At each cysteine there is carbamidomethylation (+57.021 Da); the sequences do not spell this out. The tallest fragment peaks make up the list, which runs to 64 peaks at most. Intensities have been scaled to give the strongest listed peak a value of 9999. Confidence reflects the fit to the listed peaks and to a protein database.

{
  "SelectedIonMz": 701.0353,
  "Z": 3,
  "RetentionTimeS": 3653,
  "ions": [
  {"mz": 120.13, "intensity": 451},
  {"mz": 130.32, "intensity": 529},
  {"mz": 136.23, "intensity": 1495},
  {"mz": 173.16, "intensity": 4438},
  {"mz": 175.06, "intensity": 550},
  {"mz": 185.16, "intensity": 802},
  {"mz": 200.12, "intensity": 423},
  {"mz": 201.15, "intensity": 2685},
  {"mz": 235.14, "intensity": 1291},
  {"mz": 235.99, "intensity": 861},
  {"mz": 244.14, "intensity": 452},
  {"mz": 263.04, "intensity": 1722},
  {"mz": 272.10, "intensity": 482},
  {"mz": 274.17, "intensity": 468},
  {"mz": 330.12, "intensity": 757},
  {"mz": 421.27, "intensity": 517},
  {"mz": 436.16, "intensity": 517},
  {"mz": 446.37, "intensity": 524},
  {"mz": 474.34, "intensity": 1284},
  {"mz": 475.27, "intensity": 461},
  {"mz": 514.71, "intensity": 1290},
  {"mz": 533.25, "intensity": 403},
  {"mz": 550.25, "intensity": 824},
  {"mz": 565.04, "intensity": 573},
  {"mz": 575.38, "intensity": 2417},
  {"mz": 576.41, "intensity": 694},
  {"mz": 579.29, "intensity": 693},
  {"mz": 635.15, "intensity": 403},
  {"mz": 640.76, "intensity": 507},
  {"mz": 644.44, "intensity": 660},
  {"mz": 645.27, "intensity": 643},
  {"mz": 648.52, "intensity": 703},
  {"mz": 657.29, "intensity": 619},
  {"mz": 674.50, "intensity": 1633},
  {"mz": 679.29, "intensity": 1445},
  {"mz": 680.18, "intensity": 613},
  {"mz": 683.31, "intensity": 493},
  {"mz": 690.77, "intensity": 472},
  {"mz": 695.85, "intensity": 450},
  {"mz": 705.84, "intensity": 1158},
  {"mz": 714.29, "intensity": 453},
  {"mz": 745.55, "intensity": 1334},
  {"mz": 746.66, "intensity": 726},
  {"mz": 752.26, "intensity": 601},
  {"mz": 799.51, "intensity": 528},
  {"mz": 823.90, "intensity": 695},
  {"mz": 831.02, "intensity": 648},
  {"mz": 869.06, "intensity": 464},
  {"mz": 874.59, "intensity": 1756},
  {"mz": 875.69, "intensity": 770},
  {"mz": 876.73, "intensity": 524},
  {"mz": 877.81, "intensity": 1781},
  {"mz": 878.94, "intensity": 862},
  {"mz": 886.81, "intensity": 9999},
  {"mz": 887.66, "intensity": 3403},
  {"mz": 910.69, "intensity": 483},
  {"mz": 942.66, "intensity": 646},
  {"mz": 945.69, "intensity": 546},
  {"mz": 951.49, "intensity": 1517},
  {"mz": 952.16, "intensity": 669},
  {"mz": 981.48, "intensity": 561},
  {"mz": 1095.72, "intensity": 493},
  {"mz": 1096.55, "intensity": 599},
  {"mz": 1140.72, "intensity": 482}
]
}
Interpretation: SLEPGDRAGSGTVEAVTSLVR
How sure: almost certain
Also possible: nothing close
PTMs: none; Molecular formula: C87H149N27O33; Calculated mass: 2100.0811 Da; Share of listed intensity explained: 51%; Backbone bonds with an ion: 11 of 20; Protein match: Tryptophan synthase alpha chain (trpA, A9VWE9); Protein positions: 244-264; Taxon: Methylorubrum extorquens; Residues the ladder does not order: S1-L2, P4-G11, S18-L19
Ion assignments:
175.06	y1
274.17	y2
474.34	y4
575.38	y5
674.50	y6
745.55	y7
874.59	y8
886.81	y18++
201.15	b2
330.12	b3
514.71	b11++
565.04	b12++
679.29	b14++
714.29	b15++
173.16	a2
705.84	b15-NH3++ or b15-H2O++
475.27	y4 13C
576.41	y5 13C
746.66	y7 13C
875.69	y8 13C

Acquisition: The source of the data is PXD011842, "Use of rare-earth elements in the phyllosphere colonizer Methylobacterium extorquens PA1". Derived from Methylorubrum extorquens PA1. The sample: strain: PA1; material: bacterial cells. The proteins underwent trypsin digestion. Note that the data were acquired on Orbitrap Fusion with HCD fragmentation. Fragments were measured at unit resolution, so match them within 0.5 m/z.